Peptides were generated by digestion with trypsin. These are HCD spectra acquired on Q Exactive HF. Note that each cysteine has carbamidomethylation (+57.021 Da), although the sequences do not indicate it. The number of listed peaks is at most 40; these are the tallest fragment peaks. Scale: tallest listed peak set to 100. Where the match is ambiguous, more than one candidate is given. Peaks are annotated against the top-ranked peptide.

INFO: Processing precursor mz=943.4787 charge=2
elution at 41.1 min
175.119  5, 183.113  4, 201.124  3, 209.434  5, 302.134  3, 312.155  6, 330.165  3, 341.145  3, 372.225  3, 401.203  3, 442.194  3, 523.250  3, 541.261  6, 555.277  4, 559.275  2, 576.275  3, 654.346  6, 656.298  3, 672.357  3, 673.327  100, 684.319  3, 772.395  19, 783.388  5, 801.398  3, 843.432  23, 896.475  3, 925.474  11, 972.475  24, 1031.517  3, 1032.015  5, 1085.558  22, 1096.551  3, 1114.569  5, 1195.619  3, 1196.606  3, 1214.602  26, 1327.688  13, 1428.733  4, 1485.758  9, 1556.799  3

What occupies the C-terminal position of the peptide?
R, that is, arginine.

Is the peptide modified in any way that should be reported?
No, none to report.

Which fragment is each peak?
175.119 y1
576.275 y6
673.327 y7
772.395 y8
843.432 y9
972.475 y10
1085.558 y11
1214.602 y12
1327.688 y13
1428.733 y14
1485.758 y15
1556.799 y16
201.124 b2
330.165 b3
401.203 b4
559.275 b6
672.357 b7
801.398 b8
1114.569 b11
656.298 y7-NH3
183.113 b2-H2O
312.155 b3-H2O
541.261 b6-H2O
654.346 b7-H2O
783.388 b8-H2O
896.475 b9-H2O
1096.551 b11-H2O
1195.619 b12-H2O
302.134 int(TEA)

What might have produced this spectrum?
#1 VTEAGTLELEAVPGGSAER, 99%